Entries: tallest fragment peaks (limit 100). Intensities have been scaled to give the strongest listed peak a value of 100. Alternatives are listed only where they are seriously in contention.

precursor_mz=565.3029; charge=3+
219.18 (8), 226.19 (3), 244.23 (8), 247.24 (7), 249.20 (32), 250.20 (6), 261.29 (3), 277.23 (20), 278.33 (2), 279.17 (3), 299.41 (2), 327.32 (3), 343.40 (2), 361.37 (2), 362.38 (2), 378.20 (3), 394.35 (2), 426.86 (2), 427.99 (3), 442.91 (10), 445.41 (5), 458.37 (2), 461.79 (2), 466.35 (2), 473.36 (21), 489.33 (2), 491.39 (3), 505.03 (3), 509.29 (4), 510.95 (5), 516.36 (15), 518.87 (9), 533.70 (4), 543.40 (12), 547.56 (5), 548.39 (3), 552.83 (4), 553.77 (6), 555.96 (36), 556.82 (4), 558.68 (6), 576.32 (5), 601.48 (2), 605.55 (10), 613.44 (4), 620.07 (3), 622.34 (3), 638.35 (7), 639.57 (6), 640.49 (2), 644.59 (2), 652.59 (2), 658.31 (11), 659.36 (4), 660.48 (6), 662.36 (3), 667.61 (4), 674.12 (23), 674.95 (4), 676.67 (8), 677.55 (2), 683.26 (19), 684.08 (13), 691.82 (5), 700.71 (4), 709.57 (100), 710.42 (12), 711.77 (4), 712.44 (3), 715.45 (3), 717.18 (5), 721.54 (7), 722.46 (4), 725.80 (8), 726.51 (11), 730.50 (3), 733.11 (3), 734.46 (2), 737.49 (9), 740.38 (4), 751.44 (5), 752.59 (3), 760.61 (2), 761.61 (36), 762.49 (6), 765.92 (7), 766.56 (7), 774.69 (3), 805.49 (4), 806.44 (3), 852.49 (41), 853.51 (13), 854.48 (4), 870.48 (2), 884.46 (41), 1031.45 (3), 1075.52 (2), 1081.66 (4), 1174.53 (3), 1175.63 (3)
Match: YLAHKEFFDSIVPK
Confidence: 99%
Modifications: none
Calculated mass: 1692.8875 Da
Error: -0.4 ppm
Matched intensity: 33%
Cleavages seen: 9 of 13
Order taken from the database: Y1-L2, E6-F7, S10-I11, P13-K14
Fragment matches: 244.23 y2, 249.20 a2, 277.23 b2, 343.40 y3, 473.36 y12^3, 518.87 b8^2, 543.40 y5, 605.55 y10^2, 613.44 b5, 658.31 y6, 659.36 y6+i, 674.12 y11^2, 709.57 y12^2, 805.49 y7, 1081.66 y9

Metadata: Organisms in this study: Bathymodiolus thermophilus and Bathymodiolus azoricus. Enzyme: trypsin. Expect fragment mass errors of up to 0.5 m/z.